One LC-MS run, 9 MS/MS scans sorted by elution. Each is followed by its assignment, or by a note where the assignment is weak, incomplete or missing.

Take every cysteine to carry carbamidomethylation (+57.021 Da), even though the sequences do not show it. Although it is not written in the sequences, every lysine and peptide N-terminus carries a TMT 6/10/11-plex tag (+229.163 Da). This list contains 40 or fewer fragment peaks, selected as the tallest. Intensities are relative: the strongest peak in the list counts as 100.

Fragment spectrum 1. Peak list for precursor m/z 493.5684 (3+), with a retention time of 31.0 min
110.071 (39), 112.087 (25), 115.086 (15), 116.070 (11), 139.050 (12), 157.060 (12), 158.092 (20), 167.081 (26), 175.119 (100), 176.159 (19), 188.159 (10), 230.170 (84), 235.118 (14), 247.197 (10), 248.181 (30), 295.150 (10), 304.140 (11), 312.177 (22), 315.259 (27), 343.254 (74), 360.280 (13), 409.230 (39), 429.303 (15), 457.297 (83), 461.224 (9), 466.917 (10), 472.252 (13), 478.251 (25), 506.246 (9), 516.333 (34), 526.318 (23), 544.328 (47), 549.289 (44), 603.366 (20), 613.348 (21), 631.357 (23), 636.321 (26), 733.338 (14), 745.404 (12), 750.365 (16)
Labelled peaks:
imm H: 110.071
imm R-NH3: 112.087
y_1-NH3: 158.092
y_1: 175.119
intact tag: 230.170
int(PH): 235.118
y_2-NH3: 295.150
y_2: 312.177
a_1: 315.259
b_1: 343.254
y_3: 409.230
a_2: 429.303
b_2: 457.297
y_4-H3PO4: 478.251
a_3: 516.333
b_3-H2O: 526.318
b_3: 544.328
y_5-H3PO4: 549.289
a_4: 603.366
b_4-H2O: 613.348
b_4: 631.357
y_6-H3PO4: 636.321
b_5: 745.404
y_7-H3PO4: 750.365
Sequences that fit:
1. LNSSNSAS(ph)PHR [confident, 99%]
Precursor error: -3.0 ppm
Species: Homo sapiens

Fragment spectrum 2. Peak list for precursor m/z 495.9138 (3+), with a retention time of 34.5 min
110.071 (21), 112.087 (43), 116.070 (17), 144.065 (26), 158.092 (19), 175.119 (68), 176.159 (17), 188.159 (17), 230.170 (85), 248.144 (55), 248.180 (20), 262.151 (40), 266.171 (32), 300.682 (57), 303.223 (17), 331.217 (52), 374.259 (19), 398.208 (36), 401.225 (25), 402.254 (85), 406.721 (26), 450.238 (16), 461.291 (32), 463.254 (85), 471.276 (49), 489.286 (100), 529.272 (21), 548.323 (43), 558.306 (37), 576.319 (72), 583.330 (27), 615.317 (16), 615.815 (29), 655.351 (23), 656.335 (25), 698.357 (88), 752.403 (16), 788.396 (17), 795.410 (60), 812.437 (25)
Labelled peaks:
imm R-NH3: 112.087
y_1-NH3: 158.092
y_1: 175.119
intact tag: 230.170
y_2: 262.151
y_4++: 266.171
y_5-H3PO4++: 300.682
a_1: 303.223
b_1: 331.217
a_2: 374.259
y_3-NH3: 401.225
b_2: 402.254
y_7-H3PO4++: 406.721
y_8-H3PO4++: 450.238
a_3: 461.291
p-H3PO4+++: 463.254
b_3-H2O: 471.276
b_3: 489.286
y_10-H3PO4++: 529.272
a_4: 548.323
b_4-H2O: 558.306
b_4: 576.319
b_6: 788.396
y_7-H3PO4: 812.437
Sequences that fit:
1. TASSPDS(ph)LRSR [confident, 98%]
Precursor error: +0.6 ppm

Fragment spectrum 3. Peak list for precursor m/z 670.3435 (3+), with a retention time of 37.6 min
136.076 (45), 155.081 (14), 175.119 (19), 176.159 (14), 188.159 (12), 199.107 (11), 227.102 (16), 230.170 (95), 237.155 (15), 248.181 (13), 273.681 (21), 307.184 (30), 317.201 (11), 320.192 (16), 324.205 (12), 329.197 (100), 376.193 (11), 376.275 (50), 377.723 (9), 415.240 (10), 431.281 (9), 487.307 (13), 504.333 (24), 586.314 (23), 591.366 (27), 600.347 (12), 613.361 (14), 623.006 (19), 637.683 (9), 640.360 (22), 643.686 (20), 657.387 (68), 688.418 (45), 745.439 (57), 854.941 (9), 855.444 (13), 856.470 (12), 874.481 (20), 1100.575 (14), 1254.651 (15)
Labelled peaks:
int(PG): 155.081
int(PE-CO): 199.107
int(PE): 227.102
intact tag: 230.170
b_2++: 237.155
b_1: 317.201
b_4-H3PO4++: 329.197
y_1: 376.275
b_5-H3PO4++: 377.723
y_2-NH3: 487.307
y_2: 504.333
y_3: 591.366
p-H3PO4+++: 637.683
b_4-H3PO4: 657.387
y_4: 688.418
y_5: 745.439
y_6-H2O: 856.470
y_6: 874.481
y_8: 1100.575
y_10: 1254.651
Sequences that fit:
1. SRTT(ph)PGPEEGPSQK [probable, 85%]
2. SRT(ph)TPGPEEGPSQK [unlikely, 15%]
Same sequence; the site is what is uncertain.
Precursor error: +2.7 ppm
Species: Homo sapiens

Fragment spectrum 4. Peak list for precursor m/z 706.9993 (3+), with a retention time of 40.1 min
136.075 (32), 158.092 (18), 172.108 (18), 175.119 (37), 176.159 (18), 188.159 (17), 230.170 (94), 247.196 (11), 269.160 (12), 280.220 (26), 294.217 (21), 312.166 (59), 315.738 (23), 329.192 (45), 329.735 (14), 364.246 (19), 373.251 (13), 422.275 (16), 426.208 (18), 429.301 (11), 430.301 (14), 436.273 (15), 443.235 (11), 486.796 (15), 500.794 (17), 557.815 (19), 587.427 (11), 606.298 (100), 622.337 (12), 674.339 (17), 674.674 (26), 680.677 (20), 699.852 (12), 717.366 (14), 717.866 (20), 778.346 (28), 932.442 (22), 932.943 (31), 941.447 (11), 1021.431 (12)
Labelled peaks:
imm Y: 136.075
y_1-NH3: 158.092
y_1: 175.119
intact tag: 230.170
b_1++: 294.217
y_3-NH3: 312.166
y_3: 329.192
b_2++: 329.735
b_3-H2O++: 364.246
b_3++: 373.251
y_4-NH3: 426.208
b_5-H3PO4++: 436.273
y_4: 443.235
b_6-H3PO4++: 500.794
b_7-H3PO4++: 557.815
b_1: 587.427
y_5: 606.298
b_8-H3PO4++: 622.337
p-H3PO4+++: 674.339
p-H3PO4+++ M+1: 674.674
y_7: 778.346
y_9: 1021.431
Sequences that fit:
1. KASGS(ph)ENEGDYNPGR [likely, 65%]
2. KAS(ph)GSENEGDYNPGR [unlikely, 35%]
Same sequence; the site is what is uncertain.
Species: Homo sapiens

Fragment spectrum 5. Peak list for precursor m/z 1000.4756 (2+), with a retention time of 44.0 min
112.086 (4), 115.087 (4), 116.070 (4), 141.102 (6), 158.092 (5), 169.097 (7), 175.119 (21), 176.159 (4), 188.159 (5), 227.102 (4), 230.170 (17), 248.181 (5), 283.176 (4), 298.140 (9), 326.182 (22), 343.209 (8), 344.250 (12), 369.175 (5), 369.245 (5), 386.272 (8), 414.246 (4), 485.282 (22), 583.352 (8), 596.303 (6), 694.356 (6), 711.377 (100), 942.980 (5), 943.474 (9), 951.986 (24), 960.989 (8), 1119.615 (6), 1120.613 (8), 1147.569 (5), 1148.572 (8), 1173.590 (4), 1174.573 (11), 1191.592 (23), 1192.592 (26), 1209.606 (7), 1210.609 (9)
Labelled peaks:
imm R-NH3: 112.086
int(AP-CO): 141.102
y_1-NH3: 158.092
int(AP): 169.097
y_1: 175.119
int(PE): 227.102
intact tag: 230.170
int(PEA): 298.140
y_3-NH3: 326.182
y_3: 343.209
int(PEAA): 369.175
b_1: 386.272
y_4: 414.246
y_5: 485.282
b_4-H3PO4: 583.352
y_7-NH3: 694.356
y_7: 711.377
b_10-H3PO4: 1191.592
b_10-H3PO4 M+1: 1192.592
Sequences that fit:
1. RAGS(ph)FTGTSDPEAAPAR [possible, 55%]
2. RAGSFTGTS(ph)DPEAAPAR [unlikely, 15%]
3. RAGSFT(ph)GTSDPEAAPAR [unlikely, 10%]
4. RAGSFTGT(ph)SDPEAAPAR [unlikely, 10%]
Same sequence; the site is what is uncertain.
Species: Homo sapiens

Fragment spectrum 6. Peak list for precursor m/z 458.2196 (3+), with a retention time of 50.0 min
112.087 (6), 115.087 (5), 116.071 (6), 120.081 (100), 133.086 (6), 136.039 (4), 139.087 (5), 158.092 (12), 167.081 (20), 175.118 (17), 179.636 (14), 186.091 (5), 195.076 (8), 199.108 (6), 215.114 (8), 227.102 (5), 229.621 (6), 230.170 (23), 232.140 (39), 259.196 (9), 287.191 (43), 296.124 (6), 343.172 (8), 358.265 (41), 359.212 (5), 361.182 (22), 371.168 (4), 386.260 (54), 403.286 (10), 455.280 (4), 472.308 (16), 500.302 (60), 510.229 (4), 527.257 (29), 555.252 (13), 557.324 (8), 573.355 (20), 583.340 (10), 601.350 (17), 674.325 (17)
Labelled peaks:
imm R-NH3: 112.087
imm F: 120.081
y_1-NH3: 158.092
y_1: 175.118
int(PE-CO): 199.108
y_2-NH3: 215.114
int(PE): 227.102
y_4++: 229.621
intact tag: 230.170
y_2: 232.140
a_1: 259.196
b_1: 287.191
y_3-H2O: 343.172
a_2: 358.265
y_3: 361.182
b_2: 386.260
a_3: 472.308
b_3: 500.302
y_5-H3PO4: 527.257
a_4: 573.355
b_4-H2O: 583.340
b_4: 601.350
y_6-H3PO4: 674.325
Sequences that fit:
1. GVNTFS(ph)PEGR [confident, 99%]
Precursor error: -1.2 ppm
Species: Homo sapiens

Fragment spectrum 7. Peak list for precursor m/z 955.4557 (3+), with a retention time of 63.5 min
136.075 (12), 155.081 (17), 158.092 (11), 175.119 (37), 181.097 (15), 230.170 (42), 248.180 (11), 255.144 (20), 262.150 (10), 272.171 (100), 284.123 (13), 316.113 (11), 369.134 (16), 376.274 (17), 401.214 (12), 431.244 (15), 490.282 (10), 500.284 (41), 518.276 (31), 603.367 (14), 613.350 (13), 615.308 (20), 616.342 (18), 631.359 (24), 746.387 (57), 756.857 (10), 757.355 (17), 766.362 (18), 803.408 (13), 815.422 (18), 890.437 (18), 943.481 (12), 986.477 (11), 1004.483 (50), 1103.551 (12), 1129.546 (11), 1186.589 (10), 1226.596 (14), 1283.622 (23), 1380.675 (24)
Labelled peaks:
int(PG): 155.081
y_1-NH3: 158.092
y_1: 175.119
intact tag: 230.170
y_2-NH3: 255.144
y_2: 272.171
int(PGE): 284.123
y_3: 401.214
b_2: 431.244
a_3: 490.282
y_4: 500.284
b_3: 518.276
a_4: 603.367
b_4-H2O: 613.350
y_5: 615.308
b_4: 631.359
b_5: 746.387
b_6: 803.408
y_7: 815.422
b_7: 890.437
y_8: 943.481
b_8-H2O: 986.477
b_8: 1004.483
b_9: 1103.551
y_10: 1129.546
b_10-H2O: 1186.589
y_11: 1226.596
y_12: 1283.622
y_13: 1380.675
Sequences that fit:
1. SNSIDGSNVTVT(ph)PGPGEQTVDVEPR [likely, 75%]
2. SNSIDGSNVT(ph)VTPGPGEQTVDVEPR [unlikely, 20%]
Same sequence; the site is what is uncertain.
Species: Homo sapiens

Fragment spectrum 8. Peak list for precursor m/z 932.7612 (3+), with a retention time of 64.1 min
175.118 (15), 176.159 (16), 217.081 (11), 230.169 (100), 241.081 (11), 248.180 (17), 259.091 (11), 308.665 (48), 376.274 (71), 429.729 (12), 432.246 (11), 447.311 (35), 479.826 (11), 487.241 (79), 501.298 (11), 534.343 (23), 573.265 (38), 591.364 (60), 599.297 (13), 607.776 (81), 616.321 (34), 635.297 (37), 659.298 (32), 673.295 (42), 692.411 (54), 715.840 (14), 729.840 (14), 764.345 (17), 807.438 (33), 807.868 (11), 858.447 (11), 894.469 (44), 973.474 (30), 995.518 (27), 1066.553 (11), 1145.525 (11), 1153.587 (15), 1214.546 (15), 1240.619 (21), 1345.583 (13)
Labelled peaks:
int(DT): 217.081
intact tag: 230.169
b_3++: 308.665
y_1: 376.274
b_5++: 429.729
y_2: 447.311
b_6++: 487.241
b_2: 501.298
y_3: 534.343
b_8++: 573.265
y_4: 591.364
b_3-NH3: 599.297
b_9-H3PO4++: 607.776
b_3: 616.321
b_10-H3PO4++: 673.295
y_5: 692.411
b_11-H3PO4++: 729.840
y_6: 807.438
b_5: 858.447
y_7: 894.469
b_6: 973.474
y_8: 995.518
y_9: 1066.553
b_8: 1145.525
y_10: 1153.587
b_9-H3PO4: 1214.546
y_11: 1240.619
b_10-H3PO4: 1345.583
Sequences that fit:
1. RDDIEDGDS(ph)MISSATSDTGSAK [confident, 99%]
Precursor error: +1.6 ppm
Species: Homo sapiens

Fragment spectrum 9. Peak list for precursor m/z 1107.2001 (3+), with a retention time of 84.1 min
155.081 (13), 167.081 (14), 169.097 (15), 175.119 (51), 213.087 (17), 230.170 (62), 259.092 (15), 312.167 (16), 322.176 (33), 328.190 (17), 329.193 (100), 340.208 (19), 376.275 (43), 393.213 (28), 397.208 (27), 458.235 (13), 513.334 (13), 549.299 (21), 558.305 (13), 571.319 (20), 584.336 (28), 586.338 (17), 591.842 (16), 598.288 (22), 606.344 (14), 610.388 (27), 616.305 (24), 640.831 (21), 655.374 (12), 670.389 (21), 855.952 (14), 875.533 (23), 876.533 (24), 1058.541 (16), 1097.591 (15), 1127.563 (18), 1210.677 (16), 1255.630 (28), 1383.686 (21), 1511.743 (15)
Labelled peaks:
int(PG): 155.081
y_1: 175.119
intact tag: 230.170
int(EE): 259.092
y_3-NH3: 312.167
b_4-H3PO4++: 328.190
y_3: 329.193
int(LEPG): 397.208
y_4: 458.235
b_10-H3PO4++: 549.299
y_5: 571.319
b_3-H3PO4: 584.336
b_10++: 598.288
b_4-H3PO4: 655.374
y_6: 670.389
b_15-H3PO4++: 855.952
b_10-H3PO4: 1097.591
y_10: 1127.563
b_11-H3PO4: 1210.677
y_12: 1255.630
y_14: 1383.686
y_16: 1511.743
Sequences that fit:
1. RES(ph)AASGLGGLLEEEGAGAGAAQEEVLEPGR [probable, 85%]
Precursor error: -4.4 ppm
Species: Homo sapiens

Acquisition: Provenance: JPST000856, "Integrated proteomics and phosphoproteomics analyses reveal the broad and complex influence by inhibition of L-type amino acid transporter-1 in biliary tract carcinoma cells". Material from Homo sapiens was analysed. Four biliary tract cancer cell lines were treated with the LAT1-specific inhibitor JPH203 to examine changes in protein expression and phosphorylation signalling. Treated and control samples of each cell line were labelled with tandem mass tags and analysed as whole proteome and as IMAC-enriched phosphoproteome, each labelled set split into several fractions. Conditions of this sample: strain: KKU-213; material: biliary tract cancer cells; extract: IMAC phosphopeptide enrichment. Protease for the digest: trypsin. Data acquired on Q Exactive.